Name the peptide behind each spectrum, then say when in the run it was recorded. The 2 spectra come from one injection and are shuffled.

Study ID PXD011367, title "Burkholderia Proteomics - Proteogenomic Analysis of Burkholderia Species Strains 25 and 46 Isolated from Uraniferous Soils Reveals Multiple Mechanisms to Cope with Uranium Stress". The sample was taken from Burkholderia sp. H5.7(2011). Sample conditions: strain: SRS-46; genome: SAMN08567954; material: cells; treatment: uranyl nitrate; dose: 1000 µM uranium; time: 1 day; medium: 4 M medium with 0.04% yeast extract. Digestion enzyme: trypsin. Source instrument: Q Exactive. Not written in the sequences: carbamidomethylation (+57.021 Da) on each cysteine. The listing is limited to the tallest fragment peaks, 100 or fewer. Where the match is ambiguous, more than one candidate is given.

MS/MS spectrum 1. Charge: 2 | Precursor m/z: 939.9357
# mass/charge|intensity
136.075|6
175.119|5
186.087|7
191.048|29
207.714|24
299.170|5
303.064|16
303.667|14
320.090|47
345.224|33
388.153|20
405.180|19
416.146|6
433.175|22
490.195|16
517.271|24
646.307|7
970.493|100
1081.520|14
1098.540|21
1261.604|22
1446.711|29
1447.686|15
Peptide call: [+43.0058]-M[+15.9949]EIGQYQPNLEGDGLR [90%]
Annotation: 175.119 = y1, 345.224 = y3, 517.271 = y5, 646.307 = y6, 970.493 = y9, 1098.540 = y10, 1261.604 = y11, 1446.711 = y13, 191.048 = b1, 320.090 = b2, 433.175 = b3, 490.195 = b4, 1081.520 = y10-NH3, 405.180 = a3, 186.087 = internal GQ, 299.170 = internal IGQ, 136.075 = immonium Y
Retention time: 44.6 min

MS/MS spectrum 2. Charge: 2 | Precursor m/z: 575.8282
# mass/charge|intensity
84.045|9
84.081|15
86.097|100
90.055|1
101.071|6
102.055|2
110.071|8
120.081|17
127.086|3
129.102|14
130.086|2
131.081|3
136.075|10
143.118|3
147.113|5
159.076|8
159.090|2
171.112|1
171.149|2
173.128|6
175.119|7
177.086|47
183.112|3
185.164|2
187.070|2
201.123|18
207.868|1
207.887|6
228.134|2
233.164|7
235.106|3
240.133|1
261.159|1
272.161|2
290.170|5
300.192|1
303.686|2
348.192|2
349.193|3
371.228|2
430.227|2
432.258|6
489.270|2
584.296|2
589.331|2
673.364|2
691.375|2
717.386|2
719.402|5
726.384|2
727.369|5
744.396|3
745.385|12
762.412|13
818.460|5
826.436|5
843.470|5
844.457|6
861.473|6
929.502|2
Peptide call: FLK[+43.0058]TTGAVLSA [90%]
Annotation: 90.055 = y1, 177.086 = y2, 290.170 = y3, 261.159 = b2, 432.258 = b3, 691.375 = b6, 762.412 = b7, 861.473 = b8, 159.076 = y2-H2O, 272.161 = y3-H2O, 371.228 = y4-H2O, 673.364 = b6-H2O, 744.396 = b7-H2O, 745.385 = b7-NH3, 843.470 = b8-H2O, 844.457 = b8-NH3, 233.164 = a2, 143.118 = internal AV-CO, 171.112 = internal AV, 173.128 = internal LS-CO, 183.112 = internal LS-H2O, 201.123 = internal LS, 228.134 = internal GAV, 300.192 = internal VLS, 86.097 = immonium L/I, 120.081 = immonium F
Retention time: 42.6 min